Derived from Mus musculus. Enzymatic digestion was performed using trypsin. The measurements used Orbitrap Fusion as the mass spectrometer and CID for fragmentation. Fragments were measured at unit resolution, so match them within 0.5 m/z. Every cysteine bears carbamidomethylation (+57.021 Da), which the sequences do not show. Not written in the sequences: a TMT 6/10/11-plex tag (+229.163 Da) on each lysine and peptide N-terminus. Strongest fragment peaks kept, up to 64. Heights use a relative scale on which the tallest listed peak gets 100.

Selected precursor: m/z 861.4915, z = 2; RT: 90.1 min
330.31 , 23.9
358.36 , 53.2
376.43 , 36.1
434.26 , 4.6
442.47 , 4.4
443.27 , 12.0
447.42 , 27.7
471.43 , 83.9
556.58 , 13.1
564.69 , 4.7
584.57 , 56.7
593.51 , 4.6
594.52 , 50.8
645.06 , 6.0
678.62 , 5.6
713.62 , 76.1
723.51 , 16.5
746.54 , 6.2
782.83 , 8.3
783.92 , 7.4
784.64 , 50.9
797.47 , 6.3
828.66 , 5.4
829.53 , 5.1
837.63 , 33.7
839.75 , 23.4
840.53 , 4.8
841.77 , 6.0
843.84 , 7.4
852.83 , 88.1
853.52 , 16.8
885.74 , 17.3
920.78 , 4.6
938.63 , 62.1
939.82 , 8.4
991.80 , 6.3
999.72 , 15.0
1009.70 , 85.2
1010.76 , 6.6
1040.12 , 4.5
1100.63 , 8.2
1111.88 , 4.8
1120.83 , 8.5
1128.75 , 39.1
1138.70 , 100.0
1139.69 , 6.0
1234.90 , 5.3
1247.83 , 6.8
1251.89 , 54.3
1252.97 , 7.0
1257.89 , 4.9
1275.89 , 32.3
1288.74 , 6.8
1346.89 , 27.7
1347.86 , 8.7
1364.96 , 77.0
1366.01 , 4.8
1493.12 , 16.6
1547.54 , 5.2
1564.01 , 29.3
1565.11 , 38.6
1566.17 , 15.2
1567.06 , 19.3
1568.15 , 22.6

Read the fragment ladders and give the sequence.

The precursor's neutral mass is 1720.968 Da, given m/z 861.4915 and charge 2+.

In the y series, reading runs from the C-terminus and begins at water plus a proton (19.018):
y1 376.43: +357.41 = K(+229.16)
y2 447.42: +70.99 = A
y3 594.52: +147.10 = F
y4 723.51: +128.99 = E
y5 837.63: +114.12 = N
y6 938.63: +101.00 = T
y7 1009.70: +71.07 = A
y8 1138.70: +129.00 = E
y9 1251.89: +113.19 = L/I
y10 1364.96: +113.07 = L/I
From the final y ion to the whole peptide (MH+): 357.02 = Q with the terminal +229.16

Take a proton (1.007) as the start and read the b series from the N-terminus:
b1 358.36: +357.35 = Q with the terminal +229.16
b2 471.43: +113.07 = L/I
b3 584.57: +113.14 = L/I
b4 713.62: +129.05 = E
b5 784.64: +71.02 = A
b6 885.74: +101.10 = T
b7 999.72: +113.98 = N
b8 1128.75: +129.03 = E
b9 1275.89: +147.14 = F
b10 1346.89: +71.00 = A
Subtract the last b ion from the whole peptide (MH+, less water): 357.08 = K(+229.16)

Answer: the peptide is QLIEATNEFAK, with calculated mass 1720.977 Da. Note that the steps do not separate L from I.

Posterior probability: 0.99
Explained peaks:
ion	m/z
a1	330.31
b1	358.36
y1	376.43
y2	447.42
b2	471.43
a3	556.58
b3	584.57
y3	594.52
b4	713.62
y4	723.51
b5	784.64
y5	837.63
precursor-H2O 2+	852.83
b6	885.74
y6-H2O	920.78
y6	938.63
y6 M+1	939.82
y7-H2O	991.80
b7	999.72
y7	1009.70
y7 M+1	1010.76
b8-NH3	1111.88
y8-H2O	1120.83
b8	1128.75
y8	1138.70
y8 M+1	1139.69
y9-NH3	1234.90
a9	1247.83
y9	1251.89
y9 M+1	1252.97
b9-H2O	1257.89
b9	1275.89
b10	1346.89
y10	1364.96
y10 M+1	1366.01